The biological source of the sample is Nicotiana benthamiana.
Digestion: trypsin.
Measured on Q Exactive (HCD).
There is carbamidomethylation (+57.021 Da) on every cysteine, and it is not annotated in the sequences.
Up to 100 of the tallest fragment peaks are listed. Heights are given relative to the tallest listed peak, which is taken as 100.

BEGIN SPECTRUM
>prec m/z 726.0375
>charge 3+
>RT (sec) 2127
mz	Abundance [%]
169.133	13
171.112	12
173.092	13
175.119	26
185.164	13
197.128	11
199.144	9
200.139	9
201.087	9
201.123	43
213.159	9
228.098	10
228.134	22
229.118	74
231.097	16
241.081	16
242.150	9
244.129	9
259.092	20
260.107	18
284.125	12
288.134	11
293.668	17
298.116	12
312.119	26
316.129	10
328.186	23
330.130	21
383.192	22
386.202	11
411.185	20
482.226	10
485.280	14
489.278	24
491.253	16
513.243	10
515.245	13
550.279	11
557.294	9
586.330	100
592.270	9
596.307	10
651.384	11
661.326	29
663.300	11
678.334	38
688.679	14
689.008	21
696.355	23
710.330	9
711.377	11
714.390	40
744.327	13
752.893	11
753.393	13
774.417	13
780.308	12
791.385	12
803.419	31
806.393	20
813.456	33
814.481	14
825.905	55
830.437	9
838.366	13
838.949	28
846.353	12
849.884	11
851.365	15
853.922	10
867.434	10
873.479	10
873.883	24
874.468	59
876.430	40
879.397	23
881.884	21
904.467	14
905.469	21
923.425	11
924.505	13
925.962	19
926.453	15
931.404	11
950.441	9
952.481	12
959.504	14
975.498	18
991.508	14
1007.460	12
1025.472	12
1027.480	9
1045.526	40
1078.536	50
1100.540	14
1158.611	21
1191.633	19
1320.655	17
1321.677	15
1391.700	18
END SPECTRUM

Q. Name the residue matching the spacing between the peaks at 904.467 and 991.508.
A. The separation is 87.041, consistent with serine (S) at residue mass 87.032.

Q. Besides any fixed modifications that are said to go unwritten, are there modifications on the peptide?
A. No, none.

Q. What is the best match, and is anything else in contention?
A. EEAVAATLAEISSLKEDNSAK
Certainty: 99%

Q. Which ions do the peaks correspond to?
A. y2-H2O at 200.139, y2-NH3 at 201.123, a2 at 231.097, b2-H2O at 241.081, AVA internal at 242.150, AAT internal at 244.129, b2 at 259.092, b3-H2O at 312.119, b3 at 330.130, b4-H2O at 411.185, b5-H2O at 482.226, y11^2+ at 596.307, y6 at 663.300, y13^2+ at 696.355, y14^2+ at 752.893, y14^2+ isotope at 753.393, y7 at 791.385, y15^2+ at 803.419, y16-NH3^2+ at 830.437, y16^2+ at 838.949, y17^2+ at 874.468, y8 at 904.467, y19^2+ at 959.504, y9 at 991.508, y10 at 1078.536, y11 at 1191.633, y12 at 1320.655, y13 at 1391.700

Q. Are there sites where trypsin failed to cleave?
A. Missed sites: 1, after K15.